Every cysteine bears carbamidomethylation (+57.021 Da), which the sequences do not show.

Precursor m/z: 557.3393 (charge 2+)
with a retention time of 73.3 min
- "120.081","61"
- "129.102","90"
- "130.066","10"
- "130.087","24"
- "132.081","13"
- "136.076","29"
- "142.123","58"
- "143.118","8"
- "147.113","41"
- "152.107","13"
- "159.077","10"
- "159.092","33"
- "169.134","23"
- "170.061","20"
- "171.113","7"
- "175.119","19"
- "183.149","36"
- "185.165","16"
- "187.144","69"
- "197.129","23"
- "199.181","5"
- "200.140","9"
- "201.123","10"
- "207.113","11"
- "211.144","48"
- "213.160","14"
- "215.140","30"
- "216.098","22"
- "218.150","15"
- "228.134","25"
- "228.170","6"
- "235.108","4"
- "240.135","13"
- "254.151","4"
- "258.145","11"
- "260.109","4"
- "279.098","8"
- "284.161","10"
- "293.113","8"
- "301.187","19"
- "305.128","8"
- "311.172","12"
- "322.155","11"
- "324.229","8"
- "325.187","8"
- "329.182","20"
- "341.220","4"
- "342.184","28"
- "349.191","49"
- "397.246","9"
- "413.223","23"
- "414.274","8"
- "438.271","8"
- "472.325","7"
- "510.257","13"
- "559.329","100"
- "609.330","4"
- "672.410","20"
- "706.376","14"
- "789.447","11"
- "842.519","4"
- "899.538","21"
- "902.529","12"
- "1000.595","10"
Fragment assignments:
* 129.10 = y1-H2O
* 130.09 = y1-NH3
* 147.11 = y1
* 187.14 = a2
* 197.13 = b2-H2O
* 200.14 = y2-H2O
* 201.12 = y2-NH3
* 215.14 = b2
* 216.10 = internal TGG
* 218.15 = y2
* 228.13 = internal GGL
* 254.15 = b3-H2O
* 301.19 = a4
* 311.17 = b4-H2O
* 324.23 = internal LLP
* 329.18 = b4
* 341.22 = internal GGLL
* 342.18 = internal PIM
* 349.19 = y3
* 413.22 = internal PIMA
* 559.33 = y5
* 672.41 = y6
* 842.52 = y8
* 899.54 = y9
* 1000.60 = y10
Peptide call: ITGGLLPIMAK (prob. 99%)
Modified residues: none
Precursor error: +1.2 ppm
Explained intensity: 53%
Backbone bonds with an ion: 9 of 10
Protein match: Magnesium transporter MgtE (mgtE, Q73J58)
Position in protein: 404-414
Organism: Treponema denticola

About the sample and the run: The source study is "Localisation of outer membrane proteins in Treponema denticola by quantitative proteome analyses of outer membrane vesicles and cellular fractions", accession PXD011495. The analysed material came from Treponema denticola ATCC 35405. SDS-PAGE for 6 min, in-gel trypsin digestion, Orbitrap (Q Exactive) LC-MS/MS, label-free quantification with MaxQuant. Sample details: strain: ATCC 35405. Digestion protease: trypsin. Note that the data were acquired on Q Exactive with HCD fragmentation.